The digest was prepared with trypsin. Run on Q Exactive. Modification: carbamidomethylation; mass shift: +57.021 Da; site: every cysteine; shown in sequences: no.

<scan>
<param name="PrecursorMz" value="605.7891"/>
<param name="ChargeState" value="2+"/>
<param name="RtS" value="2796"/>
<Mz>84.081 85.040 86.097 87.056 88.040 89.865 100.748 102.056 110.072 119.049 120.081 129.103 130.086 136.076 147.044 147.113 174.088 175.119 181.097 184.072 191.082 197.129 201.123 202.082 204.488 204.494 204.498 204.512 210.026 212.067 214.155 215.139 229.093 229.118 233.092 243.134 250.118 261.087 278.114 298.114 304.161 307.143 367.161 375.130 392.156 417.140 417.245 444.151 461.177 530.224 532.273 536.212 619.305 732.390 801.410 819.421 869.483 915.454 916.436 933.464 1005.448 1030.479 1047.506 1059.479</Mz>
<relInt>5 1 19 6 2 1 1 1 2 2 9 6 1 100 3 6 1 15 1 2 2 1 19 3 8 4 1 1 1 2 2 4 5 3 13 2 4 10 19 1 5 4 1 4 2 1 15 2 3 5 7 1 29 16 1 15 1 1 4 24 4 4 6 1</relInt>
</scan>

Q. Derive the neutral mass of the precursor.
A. Neutral mass: 1209.564 Da; formula: (m/z − 1.00728) × 2.

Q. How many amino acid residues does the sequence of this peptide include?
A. The peptide is 10 residues long.

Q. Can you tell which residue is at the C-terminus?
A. Residue: arginine (R).

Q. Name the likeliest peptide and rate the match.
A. YNNSLSDIER
Confidence: very strong, 99%

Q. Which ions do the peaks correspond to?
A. immonium L/I 86.097 | immonium N 87.056 | immonium D 88.040 | immonium E 102.056 | immonium Y 136.076 | int NS-CO 174.088 | y1 175.119 | int NS-H2O 184.072 | int SL 201.123 | int NS 202.082 | int IE-CO 215.139 | int NN 229.093 | int DI 229.118 | int IE 243.134 | a2 250.118 | b2-NH3 261.087 | b2 278.114 | y2 304.161 | b3-NH3 375.130 | b3 392.156 | y3 417.245 | b4-H2O 461.177 | y4 532.273 | y5 619.305 | y6 732.390 | y7-H2O 801.410 | y7 819.421 | y8-H2O 915.454 | y8-NH3 916.436 | y8 933.464 | y9-NH3 1030.479 | y9 1047.506

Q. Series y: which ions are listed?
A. y1, y2, y3, y4, y5, y6, y7, y8 and y9.